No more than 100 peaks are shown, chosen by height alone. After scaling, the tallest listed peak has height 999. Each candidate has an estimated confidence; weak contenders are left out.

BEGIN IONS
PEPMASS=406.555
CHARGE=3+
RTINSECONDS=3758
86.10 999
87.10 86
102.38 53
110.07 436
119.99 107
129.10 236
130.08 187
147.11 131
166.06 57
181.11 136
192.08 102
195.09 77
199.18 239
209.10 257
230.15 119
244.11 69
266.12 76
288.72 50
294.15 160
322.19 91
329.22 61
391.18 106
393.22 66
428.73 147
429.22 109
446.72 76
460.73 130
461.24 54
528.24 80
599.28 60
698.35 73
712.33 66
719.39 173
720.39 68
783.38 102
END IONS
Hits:
  LIAHGWFVM[+15.9949]K: very high, 99%
Calculated mass: 1216.6427 Da
Cleavages seen: 5 of 9
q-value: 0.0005
Source protein: Methionine--tRNA ligase (metG, P67580)
Organism: Streptococcus pneumoniae
Measured neutral mass: 1216.643 Da
Matched peaks:
86.10: imm L/I
87.10: imm L/I isotope
110.07: imm H
129.10: y1-H2O
147.11: y1
181.11: internal AH-CO
195.09: internal HG
199.18: a2
209.10: internal AH
230.15: y2-CH4SO
244.11: internal GW
266.12: internal AHG
294.15: y2
322.19: internal IAH
329.22: y3-CH4SO
393.22: y3
428.73: y7-CH4SO 2+
460.73: y7 2+
719.39: y6-CH4SO
720.39: y6-CH4SO isotope
783.38: y6

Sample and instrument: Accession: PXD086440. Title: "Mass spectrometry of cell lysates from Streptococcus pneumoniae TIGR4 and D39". Species in the dataset: Streptococcus pneumoniae TIGR4 and Streptococcus pneumoniae D39. The sample: strain: TIGR4; genotype: wild type; material: cell lysate; extract: size-exclusion fractions 4-5, >10 kDa, SDS-PAGE band. The peptides result from digestion with trypsin. Instrument | Q Exactive HF.